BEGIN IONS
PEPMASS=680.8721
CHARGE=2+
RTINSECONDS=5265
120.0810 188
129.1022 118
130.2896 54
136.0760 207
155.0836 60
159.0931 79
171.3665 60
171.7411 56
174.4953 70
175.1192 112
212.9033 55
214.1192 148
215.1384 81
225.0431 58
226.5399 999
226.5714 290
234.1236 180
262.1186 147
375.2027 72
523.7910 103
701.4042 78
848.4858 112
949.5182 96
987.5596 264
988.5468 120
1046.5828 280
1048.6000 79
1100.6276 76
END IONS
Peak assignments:
y1 +R: 175.12
y5: 701.40
y6 +F: 848.49
y7 +T: 949.52
y8 +P: 1046.58
y8^2+: 523.79
b2 +VN: 214.12
int FLN: 375.20
immonium F: 120.08
immonium W: 159.09
Rank 1: VNTPTFLNWIR [very strong, 99%]
Modifications: none | Calculated monoisotopic mass: 1359.7299 Da | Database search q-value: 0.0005 | Protein match: EthD domain-containing protein (FOMPIDRAFT_1029776, S8FTN3) | Location: 35-45 | Neutral mass: 1359.730 Da | Stretches of unproven order: V1-N2, L7-I10

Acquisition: Sample: Fomitopsis pinicola. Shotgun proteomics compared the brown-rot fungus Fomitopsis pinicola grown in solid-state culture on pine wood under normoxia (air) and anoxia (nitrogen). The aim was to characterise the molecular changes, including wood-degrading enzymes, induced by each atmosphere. The digest was prepared with trypsin. Mass spectrometer used: Orbitrap Exploris 480.